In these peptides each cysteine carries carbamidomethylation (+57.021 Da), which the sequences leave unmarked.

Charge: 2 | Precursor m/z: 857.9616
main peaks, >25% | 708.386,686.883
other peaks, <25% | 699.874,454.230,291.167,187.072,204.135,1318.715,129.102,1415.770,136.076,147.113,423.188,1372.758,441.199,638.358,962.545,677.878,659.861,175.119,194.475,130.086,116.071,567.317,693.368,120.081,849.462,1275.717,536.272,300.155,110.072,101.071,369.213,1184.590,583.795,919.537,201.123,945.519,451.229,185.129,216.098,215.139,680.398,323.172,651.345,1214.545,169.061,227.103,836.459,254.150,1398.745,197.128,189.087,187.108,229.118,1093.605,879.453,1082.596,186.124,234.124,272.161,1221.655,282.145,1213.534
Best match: EGIPPQQ[Deamidated]QRLIYSGK (tentative, 55%); else EGIPPQQQ[Deamidated]RLIYSGK (tentative, 45%)
Positional isomers that this scan does not fully resolve.
Observed mass: 1713.909 Da
Annotation under the best match: {"101.071": "imm(Q)", "129.102": "y1-H2O", "130.086": "y1-NH3", "136.076": "imm(Y)", "147.113": "y1", "169.061": "b2-H2O", "186.124": "y2-H2O", "187.072": "b2", "187.108": "y2-NH3", "204.135": "y2", "272.161": "a3", "282.145": "b3-H2O", "291.167": "y3", "300.155": "b3", "323.172": "internal PPQ", "454.230": "y4", "567.317": "y5", "651.345": "y11-NH3++", "659.861": "y11++", "680.398": "y6", "699.874": "y12-NH3++", "708.386": "y12++", "1093.605": "y9", "1221.655": "y10", "1318.715": "y11", "1398.745": "y12-NH3", "1415.770": "y12"}

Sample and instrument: Taxon: Homo sapiens. Sample conditions: material: saliva; clinical group: healthy; fraction: 1. enzyme=trypsin. Fragmented by HCD.